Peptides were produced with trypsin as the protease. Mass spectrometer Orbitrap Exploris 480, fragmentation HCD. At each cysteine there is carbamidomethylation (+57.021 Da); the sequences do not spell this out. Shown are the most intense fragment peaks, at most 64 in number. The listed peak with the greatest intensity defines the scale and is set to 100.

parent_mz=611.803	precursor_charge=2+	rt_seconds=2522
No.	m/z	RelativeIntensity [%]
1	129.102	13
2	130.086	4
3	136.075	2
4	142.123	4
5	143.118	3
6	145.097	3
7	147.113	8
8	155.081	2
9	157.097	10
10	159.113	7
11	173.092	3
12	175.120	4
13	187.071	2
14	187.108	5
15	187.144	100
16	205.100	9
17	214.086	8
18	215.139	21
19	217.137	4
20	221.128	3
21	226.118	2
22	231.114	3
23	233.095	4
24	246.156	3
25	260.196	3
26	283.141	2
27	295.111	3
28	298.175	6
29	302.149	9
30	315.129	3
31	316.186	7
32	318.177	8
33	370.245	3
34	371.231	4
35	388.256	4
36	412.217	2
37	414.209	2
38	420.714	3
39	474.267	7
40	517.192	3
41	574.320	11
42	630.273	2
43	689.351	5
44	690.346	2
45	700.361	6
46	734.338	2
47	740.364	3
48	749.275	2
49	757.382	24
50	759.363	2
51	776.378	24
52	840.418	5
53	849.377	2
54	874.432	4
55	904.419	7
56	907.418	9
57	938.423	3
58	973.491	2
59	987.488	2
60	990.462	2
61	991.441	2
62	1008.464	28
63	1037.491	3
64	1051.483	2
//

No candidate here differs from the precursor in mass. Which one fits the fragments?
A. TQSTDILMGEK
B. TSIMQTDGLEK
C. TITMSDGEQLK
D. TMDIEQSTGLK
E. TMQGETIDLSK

C, namely TITMSDGEQLK. Matched ions (b and y): 1 for A, 1 for B, 10 for C, 3 for D and 2 for E.

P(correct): 0.99
Assigned peaks: 147.113: y(1)+; 260.196: y(2)+; 388.256: y(3)+; 574.320: y(5)+; 689.351: y(6)+; 776.378: y(7)+; 907.418: y(8)+; 1008.464: y(9)+; 215.139: b(2)+; 316.186: b(3)+; 129.102: y(1)-H2O+; 130.086: y(1)-NH3+; 370.245: y(3)-H2O+; 371.231: y(3)-NH3+; 990.462: y(9)-H2O+; 991.441: y(9)-NH3+; 298.175: b(3)-H2O+; 187.144: a(2)+; 187.071: internal-GE; 205.100: internal-TM-CO; 233.095: internal-TM; 315.129: internal-GEQ
Further peaks fit a co-eluting peptide: ATFM[Oxidation]GPEGVGNK, charge 2, m/z 612.29; its peaks: 173.092: b(2)+; 318.177: y(3)+; 474.267: y(5)+; 700.361: y(7)+; 757.382: y(8)+; 904.419: y(9)+; 1051.483: y(10)+